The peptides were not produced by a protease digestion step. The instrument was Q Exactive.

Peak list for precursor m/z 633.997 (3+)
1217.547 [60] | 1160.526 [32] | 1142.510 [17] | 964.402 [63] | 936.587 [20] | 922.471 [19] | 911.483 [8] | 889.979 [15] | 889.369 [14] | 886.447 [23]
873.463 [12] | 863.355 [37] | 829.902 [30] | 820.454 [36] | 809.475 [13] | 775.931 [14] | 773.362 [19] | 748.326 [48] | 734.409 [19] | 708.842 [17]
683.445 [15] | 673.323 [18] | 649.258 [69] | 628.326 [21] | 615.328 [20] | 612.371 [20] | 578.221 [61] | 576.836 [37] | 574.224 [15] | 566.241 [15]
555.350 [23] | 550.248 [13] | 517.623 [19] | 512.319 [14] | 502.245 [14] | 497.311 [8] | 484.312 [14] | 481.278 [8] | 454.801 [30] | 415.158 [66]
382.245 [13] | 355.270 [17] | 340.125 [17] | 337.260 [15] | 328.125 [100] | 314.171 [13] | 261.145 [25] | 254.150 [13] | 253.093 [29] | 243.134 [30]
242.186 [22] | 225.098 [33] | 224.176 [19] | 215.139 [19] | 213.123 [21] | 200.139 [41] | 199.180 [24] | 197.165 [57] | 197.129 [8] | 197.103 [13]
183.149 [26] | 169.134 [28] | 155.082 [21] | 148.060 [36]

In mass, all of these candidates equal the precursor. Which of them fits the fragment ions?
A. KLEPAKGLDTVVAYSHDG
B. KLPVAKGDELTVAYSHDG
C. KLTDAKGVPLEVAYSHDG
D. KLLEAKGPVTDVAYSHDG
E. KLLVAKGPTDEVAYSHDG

The peptide is KLLEAKGPVTDVAYSHDG (D).

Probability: 99%
Explained peaks:
328.125  y3
415.158  y4
578.221  y5
649.258  y6
748.326  y7
863.355  y8
964.402  y9
1160.526  y11
1217.547  y12
673.323  y13^2+
708.842  y14^2+
773.362  y15^2+
829.902  y16^2+
886.447  y17^2+
242.186  b2
355.270  b3
484.312  b4
555.350  b5
683.445  b6
936.587  b9
576.836  b11^2+
1142.510  y11-18
224.176  b2-18
337.260  b3-18
169.134  b3-18^2+
734.409  b14-18^2+
628.326  p-17^3+
155.082  int. GP
197.103  int. SH-28
197.129  int. PV
200.139  int. AK
215.139  int. LE-28
225.098  int. SH
243.134  int. LE
253.093  int. HD
254.150  int. GPV
314.171  int. LEA
340.125  int. SHD
382.245  int. KGPV